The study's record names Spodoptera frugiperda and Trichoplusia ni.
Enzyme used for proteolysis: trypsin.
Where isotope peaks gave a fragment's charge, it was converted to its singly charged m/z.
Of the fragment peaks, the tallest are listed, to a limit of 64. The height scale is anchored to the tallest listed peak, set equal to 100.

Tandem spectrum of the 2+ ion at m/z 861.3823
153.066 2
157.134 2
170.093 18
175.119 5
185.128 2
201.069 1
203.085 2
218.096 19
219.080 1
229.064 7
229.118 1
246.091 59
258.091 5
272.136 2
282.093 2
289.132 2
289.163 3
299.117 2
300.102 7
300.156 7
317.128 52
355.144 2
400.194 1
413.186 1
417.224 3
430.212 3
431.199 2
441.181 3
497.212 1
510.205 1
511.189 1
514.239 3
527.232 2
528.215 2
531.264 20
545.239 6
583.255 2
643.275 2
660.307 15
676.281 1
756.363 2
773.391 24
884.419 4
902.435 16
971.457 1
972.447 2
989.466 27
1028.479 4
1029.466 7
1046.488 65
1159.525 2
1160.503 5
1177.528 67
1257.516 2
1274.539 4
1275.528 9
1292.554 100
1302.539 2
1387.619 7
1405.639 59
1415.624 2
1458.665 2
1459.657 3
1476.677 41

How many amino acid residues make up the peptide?
15 residues long.

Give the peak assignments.
y11: 1292.554
y10: 1177.528
y9: 1046.488
y12: 1405.639
b2: 246.091
b3: 317.128
y13: 1476.677
y8: 989.466
y6: 773.391
y4: 531.264
a2: 218.096
y7: 902.435
y5: 660.307
y11-NH3: 1275.528
b3-NH3: 300.102
y9-NH3: 1029.466
y12-H2O: 1387.619
b2-NH3: 229.064
internal ALD: 300.156
b5: 545.239
y1: 175.119
y10-NH3: 1160.503
y11-H2O: 1274.539
y9-H2O: 1028.479
y7-H2O: 884.419
y3: 417.224
y2: 289.163
y4-NH3: 514.239
y13-NH3: 1459.657
b4: 430.212
internal AL-CO: 157.134
y8-NH3: 972.447
b3-H2O: 299.117
internal MA: 203.085
y6-NH3: 756.363
internal MALD: 431.199
internal AL: 185.128
y10-H2O: 1159.525
b5-NH3: 528.215
y2-NH3: 272.136
y13-H2O: 1458.665
y5-NH3: 643.275
a3: 289.132
b5-H2O: 527.232
b6: 676.281
y8-H2O: 971.457
b4-NH3: 413.186
internal LD: 229.118
y3-NH3: 400.194

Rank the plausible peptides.
NMALDMGSELENQNR (99%)

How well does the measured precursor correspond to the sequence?
-0.5 ppm, based on a calculated m/z of 861.3827.

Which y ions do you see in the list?
y1, y2, y3, y4, y5, y6, y7, y8, y9, y10, y11, y12 and y13.